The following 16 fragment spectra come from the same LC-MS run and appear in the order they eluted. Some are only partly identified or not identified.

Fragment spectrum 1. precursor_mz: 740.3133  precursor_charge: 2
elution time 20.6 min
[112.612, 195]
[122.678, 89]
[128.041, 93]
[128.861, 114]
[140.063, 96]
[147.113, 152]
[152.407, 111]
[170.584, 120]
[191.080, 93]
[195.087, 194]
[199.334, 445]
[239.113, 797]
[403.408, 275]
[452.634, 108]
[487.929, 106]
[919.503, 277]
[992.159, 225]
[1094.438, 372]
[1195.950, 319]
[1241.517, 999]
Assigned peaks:
y1	147.113
y9	1094.438
y10	1241.517
b2	239.113
Rank 1: THFEEETSNEEK 90%
Mods: none
Formula: C61H90N16O27
Share of listed intensity explained: 45%
Measured neutral mass: 1478.612 Da

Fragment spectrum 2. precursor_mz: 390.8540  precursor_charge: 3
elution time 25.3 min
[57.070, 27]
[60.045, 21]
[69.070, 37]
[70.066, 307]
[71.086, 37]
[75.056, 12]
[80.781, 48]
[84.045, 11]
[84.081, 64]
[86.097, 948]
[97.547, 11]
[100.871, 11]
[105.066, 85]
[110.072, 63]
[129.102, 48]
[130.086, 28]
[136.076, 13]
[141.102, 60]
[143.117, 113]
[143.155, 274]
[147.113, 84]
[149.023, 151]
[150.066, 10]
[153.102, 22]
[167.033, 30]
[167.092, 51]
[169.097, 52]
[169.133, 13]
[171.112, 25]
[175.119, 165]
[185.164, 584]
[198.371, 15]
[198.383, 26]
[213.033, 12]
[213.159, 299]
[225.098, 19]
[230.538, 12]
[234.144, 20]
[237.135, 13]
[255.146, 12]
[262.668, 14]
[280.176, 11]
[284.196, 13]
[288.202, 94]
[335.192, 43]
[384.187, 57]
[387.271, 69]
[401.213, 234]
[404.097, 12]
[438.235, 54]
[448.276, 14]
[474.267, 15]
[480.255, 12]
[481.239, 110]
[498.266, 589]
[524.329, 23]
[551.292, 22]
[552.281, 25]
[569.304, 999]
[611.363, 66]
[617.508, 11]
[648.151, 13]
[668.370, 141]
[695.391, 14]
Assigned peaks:
y1	175.119
y3	387.271
y4	524.329
y4++	262.668
y6	695.391
a1	60.045
P immonium	70.066
L/I immonium	86.097
H immonium	110.072
Rank 1: SC[Carbamidomethyl]PMNGHIVR 90%
Mods: carbamidomethylation on C2
Formula: C47H79N17O14S2
Share of listed intensity explained: 25%
Measured neutral mass: 1169.540 Da
Likely also present: IVAPPER, charge 2, m/z 391.23; its peaks: b2 213.159, b3 284.196, y3 401.213, y4 498.266, y5 569.304, y6 668.370

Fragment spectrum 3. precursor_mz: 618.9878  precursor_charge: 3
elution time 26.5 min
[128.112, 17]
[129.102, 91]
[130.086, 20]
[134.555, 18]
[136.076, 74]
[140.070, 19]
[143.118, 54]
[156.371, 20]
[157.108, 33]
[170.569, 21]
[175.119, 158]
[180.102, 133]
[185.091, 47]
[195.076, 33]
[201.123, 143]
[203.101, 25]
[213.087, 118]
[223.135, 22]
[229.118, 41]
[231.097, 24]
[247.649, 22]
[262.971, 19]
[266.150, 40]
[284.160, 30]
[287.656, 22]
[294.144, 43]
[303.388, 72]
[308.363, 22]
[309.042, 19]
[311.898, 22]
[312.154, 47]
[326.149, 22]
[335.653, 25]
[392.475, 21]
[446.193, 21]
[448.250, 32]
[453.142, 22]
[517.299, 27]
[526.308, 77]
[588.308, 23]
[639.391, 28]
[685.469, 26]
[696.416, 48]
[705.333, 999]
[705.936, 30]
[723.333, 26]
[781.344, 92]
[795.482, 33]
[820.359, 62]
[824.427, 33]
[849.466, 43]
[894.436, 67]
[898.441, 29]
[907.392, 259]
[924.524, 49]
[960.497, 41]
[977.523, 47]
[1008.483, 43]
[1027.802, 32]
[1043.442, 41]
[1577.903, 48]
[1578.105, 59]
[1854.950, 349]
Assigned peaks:
y1	175.119
y3++	223.135
y4++	287.656
b4	526.308
b5	639.391
b6	696.416
b7	795.482
b8	924.524
y1-H2O	157.108
y8-NH3	1043.442
p	1854.950
Rank 1: RLQQIGVENNEENRR 90%
Mods: none
Formula: C74H127N29O27
Share of listed intensity explained: 20%
Measured neutral mass: 1853.942 Da

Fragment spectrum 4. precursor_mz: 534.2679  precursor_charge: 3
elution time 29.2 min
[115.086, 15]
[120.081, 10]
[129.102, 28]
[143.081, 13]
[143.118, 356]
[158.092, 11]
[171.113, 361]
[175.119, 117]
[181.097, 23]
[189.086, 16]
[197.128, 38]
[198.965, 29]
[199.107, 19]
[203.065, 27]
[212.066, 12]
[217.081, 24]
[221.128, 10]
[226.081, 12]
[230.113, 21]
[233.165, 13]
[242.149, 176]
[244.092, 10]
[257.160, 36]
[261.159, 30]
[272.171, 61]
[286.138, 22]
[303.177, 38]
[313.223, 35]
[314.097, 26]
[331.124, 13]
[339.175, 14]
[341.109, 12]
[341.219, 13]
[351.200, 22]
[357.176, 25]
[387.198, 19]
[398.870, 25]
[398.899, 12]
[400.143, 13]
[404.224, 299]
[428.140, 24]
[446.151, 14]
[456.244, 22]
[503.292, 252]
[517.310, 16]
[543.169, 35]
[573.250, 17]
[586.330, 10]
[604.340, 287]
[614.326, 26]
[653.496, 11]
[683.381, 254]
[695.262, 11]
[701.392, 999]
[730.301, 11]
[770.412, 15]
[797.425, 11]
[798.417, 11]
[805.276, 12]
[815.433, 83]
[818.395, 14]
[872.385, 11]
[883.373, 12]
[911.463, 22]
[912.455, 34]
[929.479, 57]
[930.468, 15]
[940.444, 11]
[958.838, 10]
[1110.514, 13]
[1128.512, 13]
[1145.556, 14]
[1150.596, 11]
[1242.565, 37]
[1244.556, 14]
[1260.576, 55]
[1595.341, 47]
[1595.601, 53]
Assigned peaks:
y1	175.119
y2	303.177
y3	404.224
y4	503.292
y5	604.340
y6	701.392
y6++	351.200
y7	815.433
y8	929.479
y10	1145.556
y11	1260.576
b2	171.113
b3	242.149
b4	341.219
b5	456.244
y1-NH3	158.092
y3-NH3	387.198
y5-H2O	586.330
y6-H2O	683.381
y7-H2O	797.425
y8-H2O	911.463
y8-NH3	912.455
y11-H2O	1242.565
b9-NH3	883.373
a2	143.118
a4	313.223
int AA-CO	115.086
int AA	143.081
int PT-H2O	181.097
int SE-CO	189.086
int PT	199.107
int DS	203.065
int SE	217.081
int EN-H2O	226.081
int TQ	230.113
int EN	244.092
int AVD	286.138
int SEN	331.124
int AAVD	357.176
int DSEN	446.151
Rank 1: VAAVDSENNPTVTQR 99%
Mods: none
Formula: C65H109N21O26
Share of listed intensity explained: 83%
Measured neutral mass: 1599.782 Da

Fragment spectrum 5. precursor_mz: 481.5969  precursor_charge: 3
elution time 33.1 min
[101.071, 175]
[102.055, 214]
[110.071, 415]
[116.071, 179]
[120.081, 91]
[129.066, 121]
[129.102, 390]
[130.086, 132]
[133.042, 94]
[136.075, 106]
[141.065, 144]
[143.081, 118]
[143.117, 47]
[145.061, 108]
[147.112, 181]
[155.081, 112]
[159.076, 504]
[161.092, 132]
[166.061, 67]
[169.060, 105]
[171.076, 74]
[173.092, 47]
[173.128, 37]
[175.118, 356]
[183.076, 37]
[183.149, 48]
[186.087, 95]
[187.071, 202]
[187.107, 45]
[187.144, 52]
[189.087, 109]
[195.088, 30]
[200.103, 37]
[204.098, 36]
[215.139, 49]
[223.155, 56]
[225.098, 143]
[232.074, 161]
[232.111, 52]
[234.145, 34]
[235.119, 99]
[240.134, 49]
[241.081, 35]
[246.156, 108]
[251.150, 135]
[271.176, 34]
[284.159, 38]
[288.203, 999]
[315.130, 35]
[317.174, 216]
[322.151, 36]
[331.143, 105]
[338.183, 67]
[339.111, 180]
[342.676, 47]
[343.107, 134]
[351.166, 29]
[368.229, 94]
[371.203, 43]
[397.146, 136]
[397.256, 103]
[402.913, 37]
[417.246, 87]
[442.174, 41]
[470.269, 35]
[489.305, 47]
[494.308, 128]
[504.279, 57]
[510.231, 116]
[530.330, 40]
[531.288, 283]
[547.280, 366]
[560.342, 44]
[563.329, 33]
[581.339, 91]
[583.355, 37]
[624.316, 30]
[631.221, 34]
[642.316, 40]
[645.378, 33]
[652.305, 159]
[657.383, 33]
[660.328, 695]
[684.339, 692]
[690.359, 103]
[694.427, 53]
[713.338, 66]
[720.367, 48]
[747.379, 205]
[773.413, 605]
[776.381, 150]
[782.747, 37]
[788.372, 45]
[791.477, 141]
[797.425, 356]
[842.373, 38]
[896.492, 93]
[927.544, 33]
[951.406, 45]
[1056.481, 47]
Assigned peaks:
y1	147.112
y3	397.256
y4	494.308
y5	581.339
y6	694.427
y7	791.477
b2	225.098
b3	338.183
b6	652.305
y1-H2O	129.102
y1-NH3	130.086
y5-H2O	563.329
Q immonium	101.071
E immonium	102.055
H immonium	110.071
Rank 1: SHLQGEPLSPHIK 90%
Mods: none
Formula: C64H103N19O19
Share of listed intensity explained: 19%
Measured neutral mass: 1441.769 Da
Likely also present: DAQAC[Carbamidomethyl]VIHGSDLR, charge 3, m/z 481.23; its peaks: y1 175.118, b2 187.071, y2 288.203, b3 315.130, y5 547.280, y6 684.339, y7 797.425, y8 896.492

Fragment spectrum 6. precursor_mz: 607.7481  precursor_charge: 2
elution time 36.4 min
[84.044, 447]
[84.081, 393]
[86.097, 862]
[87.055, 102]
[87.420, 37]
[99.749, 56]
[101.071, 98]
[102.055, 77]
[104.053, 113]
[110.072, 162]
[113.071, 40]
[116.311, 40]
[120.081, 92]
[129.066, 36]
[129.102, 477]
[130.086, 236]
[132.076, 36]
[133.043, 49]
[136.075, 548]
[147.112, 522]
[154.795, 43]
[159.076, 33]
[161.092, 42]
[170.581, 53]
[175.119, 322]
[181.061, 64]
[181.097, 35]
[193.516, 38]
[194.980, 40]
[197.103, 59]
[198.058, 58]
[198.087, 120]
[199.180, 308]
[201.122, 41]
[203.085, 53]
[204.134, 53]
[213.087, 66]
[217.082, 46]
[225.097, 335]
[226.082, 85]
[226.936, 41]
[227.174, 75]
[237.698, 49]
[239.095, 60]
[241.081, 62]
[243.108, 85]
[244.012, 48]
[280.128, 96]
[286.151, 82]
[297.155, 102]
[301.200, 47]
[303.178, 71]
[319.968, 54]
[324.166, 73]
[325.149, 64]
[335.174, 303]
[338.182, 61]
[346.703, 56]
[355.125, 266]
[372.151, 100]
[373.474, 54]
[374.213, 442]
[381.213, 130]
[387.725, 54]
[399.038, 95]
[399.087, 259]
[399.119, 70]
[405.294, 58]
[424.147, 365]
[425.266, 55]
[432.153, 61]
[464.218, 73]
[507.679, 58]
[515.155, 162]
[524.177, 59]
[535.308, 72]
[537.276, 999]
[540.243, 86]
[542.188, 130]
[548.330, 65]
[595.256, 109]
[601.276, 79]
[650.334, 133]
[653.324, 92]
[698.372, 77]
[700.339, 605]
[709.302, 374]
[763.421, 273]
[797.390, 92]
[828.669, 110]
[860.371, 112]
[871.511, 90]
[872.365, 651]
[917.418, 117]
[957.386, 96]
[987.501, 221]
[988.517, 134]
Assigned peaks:
y1	175.119
y2	303.178
y3	374.213
y4	537.276
y5	700.339
y6	860.371
b2	241.081
b3	355.125
b4	515.155
y2-NH3	286.151
y7-NH3	957.386
a1	84.044
a2	213.087
N immonium	87.055
Q immonium	101.071
E immonium	102.055
C(cam) immonium	133.043
Y immonium	136.075
Rank 1: [Gln->pyro-Glu]-QENC[Carbamidomethyl]YYAQR 99%
Mods: cyclisation to pyroglutamate on the N-terminus and carbamidomethylation on C4
Formula: C51H71N15O18S
Share of listed intensity explained: 31%
Measured neutral mass: 1213.482 Da
Likely also present: QNVYNMEGMK, charge 2, m/z 607.27; its peaks: y1 147.112, b2 243.108, y3 335.174, y4 464.218, y5 595.256, y6 709.302, y7 872.365

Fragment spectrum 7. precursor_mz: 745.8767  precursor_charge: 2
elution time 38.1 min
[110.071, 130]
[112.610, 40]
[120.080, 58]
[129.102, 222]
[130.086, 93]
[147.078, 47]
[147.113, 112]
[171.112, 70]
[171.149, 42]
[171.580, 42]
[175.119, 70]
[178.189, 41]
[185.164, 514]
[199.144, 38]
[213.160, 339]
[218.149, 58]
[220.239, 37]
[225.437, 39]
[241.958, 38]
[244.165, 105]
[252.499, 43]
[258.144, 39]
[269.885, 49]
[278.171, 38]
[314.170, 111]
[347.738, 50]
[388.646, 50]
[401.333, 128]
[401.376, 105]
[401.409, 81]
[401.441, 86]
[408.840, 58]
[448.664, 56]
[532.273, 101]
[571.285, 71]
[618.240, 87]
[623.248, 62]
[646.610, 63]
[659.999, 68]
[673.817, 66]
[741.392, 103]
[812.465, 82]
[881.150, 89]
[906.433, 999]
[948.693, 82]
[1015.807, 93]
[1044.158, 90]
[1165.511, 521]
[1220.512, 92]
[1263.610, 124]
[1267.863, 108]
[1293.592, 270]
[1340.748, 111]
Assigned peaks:
y1	147.113
y2	244.165
y5	532.273
y8	906.433
y11	1165.511
b2	213.160
y1-H2O	129.102
y1-NH3	130.086
a2	185.164
int IG	171.112
int IGS	258.144
Rank 1: LVIGSDPNYSSNPK 90%
Mods: none
Formula: C65H103N17O23
Share of listed intensity explained: 49%
Measured neutral mass: 1489.739 Da

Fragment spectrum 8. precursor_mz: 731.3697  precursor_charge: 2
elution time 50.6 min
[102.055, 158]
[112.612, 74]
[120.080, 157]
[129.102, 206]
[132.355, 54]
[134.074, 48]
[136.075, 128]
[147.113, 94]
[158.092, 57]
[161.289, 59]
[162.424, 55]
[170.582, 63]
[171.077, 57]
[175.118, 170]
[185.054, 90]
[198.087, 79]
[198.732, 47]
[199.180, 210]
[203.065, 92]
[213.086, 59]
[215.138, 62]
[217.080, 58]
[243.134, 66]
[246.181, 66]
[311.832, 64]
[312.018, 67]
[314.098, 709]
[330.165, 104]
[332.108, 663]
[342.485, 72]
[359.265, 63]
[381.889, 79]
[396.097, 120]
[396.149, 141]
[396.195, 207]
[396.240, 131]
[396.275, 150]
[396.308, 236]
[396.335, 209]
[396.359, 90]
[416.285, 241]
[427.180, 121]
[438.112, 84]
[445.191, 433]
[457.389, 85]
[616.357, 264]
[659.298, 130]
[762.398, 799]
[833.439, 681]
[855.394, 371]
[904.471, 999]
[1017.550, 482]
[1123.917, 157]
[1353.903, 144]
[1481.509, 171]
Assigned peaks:
y1	147.113
y2	246.181
y3	359.265
y4	416.285
y8	762.398
y9	833.439
y10	904.471
y11	1017.550
b2	203.065
b3	332.108
b4	445.191
y1-H2O	129.102
b2-H2O	185.054
b3-H2O	314.098
b4-H2O	427.180
int EL-CO	215.138
int SE	217.080
int EL	243.134
int SEL	330.165
E immonium	102.055
Rank 1: DSELIAAGSSDGLVK 90%
Mods: none
Formula: C61H104N16O25
Share of listed intensity explained: 59%
Measured neutral mass: 1460.725 Da

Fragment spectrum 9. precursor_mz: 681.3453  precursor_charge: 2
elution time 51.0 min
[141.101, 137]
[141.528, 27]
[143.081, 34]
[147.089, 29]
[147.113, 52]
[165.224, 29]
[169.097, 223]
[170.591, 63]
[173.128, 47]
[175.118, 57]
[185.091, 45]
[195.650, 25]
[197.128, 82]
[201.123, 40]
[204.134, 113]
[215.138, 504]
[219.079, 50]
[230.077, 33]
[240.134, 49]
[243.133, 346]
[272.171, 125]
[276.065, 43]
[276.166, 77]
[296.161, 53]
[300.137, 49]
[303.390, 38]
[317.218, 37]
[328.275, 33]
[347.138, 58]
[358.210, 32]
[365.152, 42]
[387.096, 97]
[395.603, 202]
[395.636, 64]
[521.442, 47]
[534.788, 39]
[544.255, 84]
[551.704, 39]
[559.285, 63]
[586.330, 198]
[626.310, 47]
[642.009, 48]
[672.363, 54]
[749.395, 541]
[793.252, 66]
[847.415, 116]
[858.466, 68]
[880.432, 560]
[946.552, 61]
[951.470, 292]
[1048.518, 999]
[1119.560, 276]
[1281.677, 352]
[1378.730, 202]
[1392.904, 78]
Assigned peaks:
y1	175.118
y2	272.171
y5	586.330
y6	749.395
y7	880.432
y8	951.470
y9	1048.518
y10	1119.560
b2	243.133
b3-H2O	296.161
a2	215.138
int AP-CO	141.101
int AP	169.097
int SL-CO	173.128
int SL	201.123
int APA	240.134
int PAM	300.137
Rank 1: EIAPAMYSLNPR 99%
Mods: none
Formula: C60H96N16O18S
Share of listed intensity explained: 63%
Measured neutral mass: 1360.676 Da

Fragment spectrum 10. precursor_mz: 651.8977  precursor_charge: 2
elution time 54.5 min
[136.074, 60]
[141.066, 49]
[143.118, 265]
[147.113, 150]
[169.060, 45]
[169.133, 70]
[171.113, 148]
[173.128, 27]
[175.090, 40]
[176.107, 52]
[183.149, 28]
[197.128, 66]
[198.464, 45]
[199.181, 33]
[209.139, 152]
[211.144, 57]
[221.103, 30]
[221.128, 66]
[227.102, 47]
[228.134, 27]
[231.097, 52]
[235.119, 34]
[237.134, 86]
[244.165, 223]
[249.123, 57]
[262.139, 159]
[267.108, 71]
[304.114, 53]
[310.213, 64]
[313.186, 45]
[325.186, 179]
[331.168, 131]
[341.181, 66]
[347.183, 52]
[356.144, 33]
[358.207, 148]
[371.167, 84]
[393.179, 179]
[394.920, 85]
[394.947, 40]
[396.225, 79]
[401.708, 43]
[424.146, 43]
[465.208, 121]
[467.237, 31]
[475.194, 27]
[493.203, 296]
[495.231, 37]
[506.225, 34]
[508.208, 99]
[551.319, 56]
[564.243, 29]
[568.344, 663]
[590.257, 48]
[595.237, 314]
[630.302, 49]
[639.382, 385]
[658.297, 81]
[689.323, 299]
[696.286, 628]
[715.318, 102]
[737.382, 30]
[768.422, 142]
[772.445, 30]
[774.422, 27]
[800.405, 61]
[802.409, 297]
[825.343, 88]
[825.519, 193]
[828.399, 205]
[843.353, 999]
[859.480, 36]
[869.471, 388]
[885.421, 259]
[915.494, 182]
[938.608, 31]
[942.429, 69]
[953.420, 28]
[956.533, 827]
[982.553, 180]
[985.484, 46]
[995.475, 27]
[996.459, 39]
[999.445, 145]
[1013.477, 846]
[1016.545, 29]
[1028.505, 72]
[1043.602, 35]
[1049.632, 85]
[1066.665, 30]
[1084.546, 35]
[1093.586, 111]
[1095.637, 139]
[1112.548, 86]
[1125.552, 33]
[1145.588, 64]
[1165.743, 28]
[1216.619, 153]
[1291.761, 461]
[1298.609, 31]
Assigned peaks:
y1	147.113
y8	825.519
y9	938.608
y10	1066.665
y11	1165.743
b2	237.134
b10	1043.602
y10-NH3	1049.632
b3-H2O	347.183
a2	209.139
Rank 1: HVQLPQGILGIK 90%
Mods: none
Formula: C60H103N17O15
Share of listed intensity explained: 6%
Measured neutral mass: 1301.781 Da
Likely also present: ANATHYGLGAGVFTSDMDK, charge 3, m/z 652.30; its peaks: y2 262.139, y3 393.179, b5 495.231, y4 508.208, y5 595.237, b6 658.297, y6 696.286, b7 715.318, b8 828.399, y7 843.353, b9 885.421, y8 942.429, y9 999.445, b11 1013.477, b12 1112.548

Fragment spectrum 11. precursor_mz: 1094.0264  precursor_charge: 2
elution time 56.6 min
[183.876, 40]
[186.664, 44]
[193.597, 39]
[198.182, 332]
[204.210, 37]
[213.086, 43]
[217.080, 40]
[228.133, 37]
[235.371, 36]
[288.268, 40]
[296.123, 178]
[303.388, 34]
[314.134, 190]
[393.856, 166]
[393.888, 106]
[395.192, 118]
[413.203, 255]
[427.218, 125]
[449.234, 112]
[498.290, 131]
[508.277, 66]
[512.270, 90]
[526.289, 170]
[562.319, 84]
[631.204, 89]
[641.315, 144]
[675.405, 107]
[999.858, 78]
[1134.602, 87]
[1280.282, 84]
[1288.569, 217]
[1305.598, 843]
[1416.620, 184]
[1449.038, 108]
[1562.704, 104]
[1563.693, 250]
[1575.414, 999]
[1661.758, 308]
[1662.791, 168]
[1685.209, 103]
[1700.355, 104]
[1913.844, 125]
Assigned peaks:
y4	449.234
y5	562.319
y6	675.405
y11	1305.598
y13	1562.704
y14	1661.758
b4	427.218
b5	526.289
y11-NH3	1288.569
y12-NH3	1416.620
b5-H2O	508.277
a5	498.290
int PDT-H2O	296.123
int PDT	314.134
int PDTV	413.203
int PDTVV	512.270
int PC[Carbamidomethyl]EED	631.204
int PDTVVE	641.315
Rank 1: IPDTVVEQPC[Carbamidomethyl]EEDLLNSTK 90%
Mods: carbamidomethylation on C10
Formula: C92H151N23O36S
Share of listed intensity explained: 51%
Measured neutral mass: 2186.038 Da

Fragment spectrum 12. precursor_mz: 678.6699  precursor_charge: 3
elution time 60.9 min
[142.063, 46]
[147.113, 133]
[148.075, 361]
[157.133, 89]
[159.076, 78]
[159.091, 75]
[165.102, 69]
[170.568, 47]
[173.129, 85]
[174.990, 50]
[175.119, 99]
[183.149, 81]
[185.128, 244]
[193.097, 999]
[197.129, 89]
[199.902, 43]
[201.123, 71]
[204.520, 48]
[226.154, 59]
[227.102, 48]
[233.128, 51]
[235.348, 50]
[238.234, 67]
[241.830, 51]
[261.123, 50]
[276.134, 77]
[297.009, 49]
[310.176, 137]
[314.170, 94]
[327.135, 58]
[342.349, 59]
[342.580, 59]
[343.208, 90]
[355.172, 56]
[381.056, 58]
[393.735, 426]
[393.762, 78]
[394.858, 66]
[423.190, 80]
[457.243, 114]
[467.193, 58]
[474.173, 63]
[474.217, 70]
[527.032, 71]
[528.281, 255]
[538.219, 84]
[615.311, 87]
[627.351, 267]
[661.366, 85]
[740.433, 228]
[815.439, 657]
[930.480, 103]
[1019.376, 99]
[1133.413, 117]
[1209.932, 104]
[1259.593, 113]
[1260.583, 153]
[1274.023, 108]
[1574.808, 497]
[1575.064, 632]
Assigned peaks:
y1	147.113
y2	310.176
y3	457.243
y4	528.281
y5	627.351
y6	740.433
b2	159.076
Rank 1: SAFQQNKDDPYLVAFYK 90%
Mods: none
Formula: C95H136N22O28
Share of listed intensity explained: 14%
Measured neutral mass: 2032.988 Da

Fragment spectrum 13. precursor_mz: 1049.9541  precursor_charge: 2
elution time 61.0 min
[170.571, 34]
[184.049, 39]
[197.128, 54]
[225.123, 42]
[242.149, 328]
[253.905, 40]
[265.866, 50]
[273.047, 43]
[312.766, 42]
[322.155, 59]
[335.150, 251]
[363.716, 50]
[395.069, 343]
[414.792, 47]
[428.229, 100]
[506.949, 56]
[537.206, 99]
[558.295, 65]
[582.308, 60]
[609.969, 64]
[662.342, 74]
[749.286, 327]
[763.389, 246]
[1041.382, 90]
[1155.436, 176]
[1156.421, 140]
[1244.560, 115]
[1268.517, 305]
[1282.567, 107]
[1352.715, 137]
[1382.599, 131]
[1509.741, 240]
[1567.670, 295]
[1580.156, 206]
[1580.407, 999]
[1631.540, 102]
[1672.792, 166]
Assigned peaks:
y2	335.150
y4	537.206
y6	749.286
y8	1041.382
y9	1155.436
y10	1268.517
y13	1567.670
Rank 1: GDYPVGEIINYEPDSDC[Carbamidomethyl]R 90%
Mods: carbamidomethylation on C17
Formula: C89H131N23O34S
Share of listed intensity explained: 27%
Measured neutral mass: 2097.894 Da

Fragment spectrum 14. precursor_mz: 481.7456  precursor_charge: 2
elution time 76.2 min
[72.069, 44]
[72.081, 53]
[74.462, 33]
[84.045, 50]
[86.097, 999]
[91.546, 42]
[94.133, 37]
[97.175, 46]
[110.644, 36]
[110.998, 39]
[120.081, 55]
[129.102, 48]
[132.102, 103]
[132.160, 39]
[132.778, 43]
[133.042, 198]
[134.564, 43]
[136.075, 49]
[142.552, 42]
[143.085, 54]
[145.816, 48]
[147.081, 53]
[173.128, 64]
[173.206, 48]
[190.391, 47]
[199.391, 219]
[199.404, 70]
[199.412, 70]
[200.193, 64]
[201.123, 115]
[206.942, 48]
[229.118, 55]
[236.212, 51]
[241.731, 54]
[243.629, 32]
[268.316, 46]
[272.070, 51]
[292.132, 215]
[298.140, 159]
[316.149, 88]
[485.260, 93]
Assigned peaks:
y1	132.102
y2	292.132
b2	229.118
b3	316.149
b3-H2O	298.140
a2	201.123
E-H2O immonium	84.045
L/I immonium	86.097
C(cam) immonium	133.042
Rank 1: IDSILEC[Carbamidomethyl]L 98%
Mods: carbamidomethylation on C7
Formula: C41H71N9O15S
Share of listed intensity explained: 53%
Measured neutral mass: 961.477 Da

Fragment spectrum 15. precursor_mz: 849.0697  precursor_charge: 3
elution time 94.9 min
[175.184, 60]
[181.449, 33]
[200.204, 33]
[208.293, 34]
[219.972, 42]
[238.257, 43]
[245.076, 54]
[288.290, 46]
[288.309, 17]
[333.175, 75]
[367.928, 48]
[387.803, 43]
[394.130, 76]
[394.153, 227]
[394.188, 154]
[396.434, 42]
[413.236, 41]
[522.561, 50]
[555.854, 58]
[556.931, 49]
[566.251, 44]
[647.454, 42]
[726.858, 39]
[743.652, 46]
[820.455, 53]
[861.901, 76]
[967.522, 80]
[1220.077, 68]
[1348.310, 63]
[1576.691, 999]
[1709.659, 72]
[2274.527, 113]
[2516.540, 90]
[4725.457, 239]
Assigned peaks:
y3	333.175
y7	820.455
y8	967.522
Rank 1: EMLDESPGPLNFTM[Oxidation]FINLFGEK 35%; EM[Oxidation]LDESPGPLNFTMFINLFGEK 20%; something else 45%
The peaks do not settle the modification site.
Measured neutral mass: 2544.187 Da

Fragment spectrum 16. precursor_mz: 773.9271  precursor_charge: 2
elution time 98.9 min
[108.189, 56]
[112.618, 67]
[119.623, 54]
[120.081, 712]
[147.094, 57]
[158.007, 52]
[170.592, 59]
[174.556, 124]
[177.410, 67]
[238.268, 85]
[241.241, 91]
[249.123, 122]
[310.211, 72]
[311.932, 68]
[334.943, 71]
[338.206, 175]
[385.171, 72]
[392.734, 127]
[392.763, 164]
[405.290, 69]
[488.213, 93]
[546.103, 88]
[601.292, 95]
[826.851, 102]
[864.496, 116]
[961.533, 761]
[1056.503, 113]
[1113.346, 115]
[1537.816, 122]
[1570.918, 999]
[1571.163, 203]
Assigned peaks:
y7	864.496
y8	961.533
b3	338.206
b9-NH3	1056.503
a3	310.211
int PFNE	488.213
F immonium	120.081
Rank 1: [Gln->pyro-Glu]-QLIFTPFNELLTK 90%
Mods: cyclisation to pyroglutamate on the N-terminus
Formula: C75H115N15O20
Share of listed intensity explained: 39%
Measured neutral mass: 1545.840 Da

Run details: Species of origin: Schistosoma mansoni. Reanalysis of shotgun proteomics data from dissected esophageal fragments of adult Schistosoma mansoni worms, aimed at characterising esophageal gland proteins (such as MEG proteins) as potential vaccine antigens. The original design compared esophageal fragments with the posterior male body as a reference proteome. Experimental condition: material: esophageal fragment of adult worm; time: adult, 45 days after mouse infection. Protease for the digest: trypsin. Acquisition instrument: Q Exactive HF.